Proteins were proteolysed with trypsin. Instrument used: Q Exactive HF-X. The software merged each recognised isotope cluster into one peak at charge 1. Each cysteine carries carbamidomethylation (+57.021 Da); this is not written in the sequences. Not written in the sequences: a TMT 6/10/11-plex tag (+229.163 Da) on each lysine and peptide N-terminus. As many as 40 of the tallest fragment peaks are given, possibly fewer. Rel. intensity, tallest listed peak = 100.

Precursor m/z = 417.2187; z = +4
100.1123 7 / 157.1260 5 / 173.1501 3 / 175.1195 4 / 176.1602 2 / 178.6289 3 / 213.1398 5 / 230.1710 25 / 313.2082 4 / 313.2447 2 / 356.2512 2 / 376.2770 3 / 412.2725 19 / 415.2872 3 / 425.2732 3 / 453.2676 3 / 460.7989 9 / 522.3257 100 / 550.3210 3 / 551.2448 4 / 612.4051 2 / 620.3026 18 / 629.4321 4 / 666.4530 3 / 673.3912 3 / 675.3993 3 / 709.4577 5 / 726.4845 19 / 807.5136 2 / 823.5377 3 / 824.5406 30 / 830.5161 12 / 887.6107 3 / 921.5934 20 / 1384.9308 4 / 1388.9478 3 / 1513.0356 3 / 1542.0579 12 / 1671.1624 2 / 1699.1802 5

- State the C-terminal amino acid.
  It is arginine (R).

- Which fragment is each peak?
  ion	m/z
y1 +R	175.12
y3 +PK	629.43
y4 +P	726.48
y5 +P	823.54
y5++	412.27
y6++ +P	460.80
y3-NH3	612.41
y4-NH3	709.46
b3-H3PO4	551.24
cleaved tag	230.17

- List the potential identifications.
  T(+79.97)AS(+79.97)PPPPPKR (0.99)